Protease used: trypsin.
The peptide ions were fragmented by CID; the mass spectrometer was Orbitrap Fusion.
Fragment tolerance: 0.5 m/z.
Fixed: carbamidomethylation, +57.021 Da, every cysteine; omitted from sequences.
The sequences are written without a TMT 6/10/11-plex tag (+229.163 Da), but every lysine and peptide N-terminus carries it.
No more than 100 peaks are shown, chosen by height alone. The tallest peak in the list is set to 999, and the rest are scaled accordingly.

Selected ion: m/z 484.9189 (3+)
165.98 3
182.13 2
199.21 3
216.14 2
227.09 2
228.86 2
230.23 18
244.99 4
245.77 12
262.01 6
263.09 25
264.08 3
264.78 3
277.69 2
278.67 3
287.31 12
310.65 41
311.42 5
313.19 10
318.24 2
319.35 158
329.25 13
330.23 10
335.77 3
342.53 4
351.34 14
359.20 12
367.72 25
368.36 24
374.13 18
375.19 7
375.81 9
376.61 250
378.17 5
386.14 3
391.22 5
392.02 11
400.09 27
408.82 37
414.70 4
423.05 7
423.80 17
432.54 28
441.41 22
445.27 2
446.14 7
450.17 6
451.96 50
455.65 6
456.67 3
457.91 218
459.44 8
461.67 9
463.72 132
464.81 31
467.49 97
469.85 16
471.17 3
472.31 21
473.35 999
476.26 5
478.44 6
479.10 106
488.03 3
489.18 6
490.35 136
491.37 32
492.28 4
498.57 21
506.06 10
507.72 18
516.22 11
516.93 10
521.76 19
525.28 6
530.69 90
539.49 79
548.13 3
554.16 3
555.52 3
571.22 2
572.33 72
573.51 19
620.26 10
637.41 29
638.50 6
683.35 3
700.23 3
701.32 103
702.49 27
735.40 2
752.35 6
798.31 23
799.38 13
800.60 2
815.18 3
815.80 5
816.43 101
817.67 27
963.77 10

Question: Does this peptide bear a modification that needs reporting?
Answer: Yes: oxidation on M6.

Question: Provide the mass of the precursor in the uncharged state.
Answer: Neutral mass: 1451.735 Da; formula: (m/z − 1.00728) × 3.

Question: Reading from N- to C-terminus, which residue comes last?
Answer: K = lysine.

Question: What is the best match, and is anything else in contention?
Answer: VENEDM(ox)NK
P(correct): 99%
Runners-up: -

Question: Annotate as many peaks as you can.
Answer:
319.35 y3^2+
367.72 y4-18^2+
376.61 y4^2+
408.82 b5^2+
441.41 y5^2+
472.31 y2-18
473.35 b6-18^2+ or y2-17
479.10 parent-18^3+
490.35 y2
491.37 y2 isotope
530.69 b7-18^2+ or b7-17^2+
539.49 b7^2+
572.33 b3
573.51 b3 isotope
637.41 y3
638.50 y3 isotope
701.32 b4
702.49 b4 isotope
816.43 b5

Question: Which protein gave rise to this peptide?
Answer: Septin-2 (SEPTIN2, Q15019), residues 311 to 318.

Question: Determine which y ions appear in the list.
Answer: y2, y3, y4 and y5.

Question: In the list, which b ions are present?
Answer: b3, b4, b5 and b7.